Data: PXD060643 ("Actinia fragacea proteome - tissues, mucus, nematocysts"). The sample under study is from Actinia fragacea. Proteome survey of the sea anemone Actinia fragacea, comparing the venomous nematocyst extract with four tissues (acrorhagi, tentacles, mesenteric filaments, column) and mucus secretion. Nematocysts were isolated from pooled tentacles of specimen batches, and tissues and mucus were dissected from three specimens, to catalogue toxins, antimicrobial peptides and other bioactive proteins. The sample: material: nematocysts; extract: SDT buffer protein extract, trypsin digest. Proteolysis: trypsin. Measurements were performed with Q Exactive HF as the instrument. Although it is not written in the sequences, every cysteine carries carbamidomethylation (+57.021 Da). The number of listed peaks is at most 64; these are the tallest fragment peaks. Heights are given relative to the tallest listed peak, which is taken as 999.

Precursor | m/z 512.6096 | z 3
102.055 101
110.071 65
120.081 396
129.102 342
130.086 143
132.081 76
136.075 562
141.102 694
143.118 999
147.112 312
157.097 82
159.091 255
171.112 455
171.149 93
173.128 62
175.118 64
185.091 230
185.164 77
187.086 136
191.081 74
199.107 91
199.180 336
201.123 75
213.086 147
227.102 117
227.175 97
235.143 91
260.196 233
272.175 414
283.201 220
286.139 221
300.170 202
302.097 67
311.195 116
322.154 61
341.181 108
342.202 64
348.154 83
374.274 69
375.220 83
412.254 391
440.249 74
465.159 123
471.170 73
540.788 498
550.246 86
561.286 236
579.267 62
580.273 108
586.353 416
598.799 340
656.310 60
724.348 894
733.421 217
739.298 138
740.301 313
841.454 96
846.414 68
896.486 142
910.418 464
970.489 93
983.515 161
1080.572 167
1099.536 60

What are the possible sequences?
AVIGDPSYFPDKVK [0.99]

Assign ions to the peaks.
y1 at 147.112, y3 at 374.274, y5 at 586.353, y6 at 733.421, y7 at 896.486, y8 at 983.515, y9 at 1080.572, y9^2+ at 540.788, b2 at 171.112, y1-H2O at 129.102, y1-NH3 at 130.086, a2 at 143.118, int(IGD) at 286.139, int(PDK) at 341.181, int(PSY) at 348.154, int(PDKV) at 440.249, immonium F at 120.081, immonium Y at 136.075

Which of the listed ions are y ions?
y1, y3, y5, y6, y7, y8 and y9.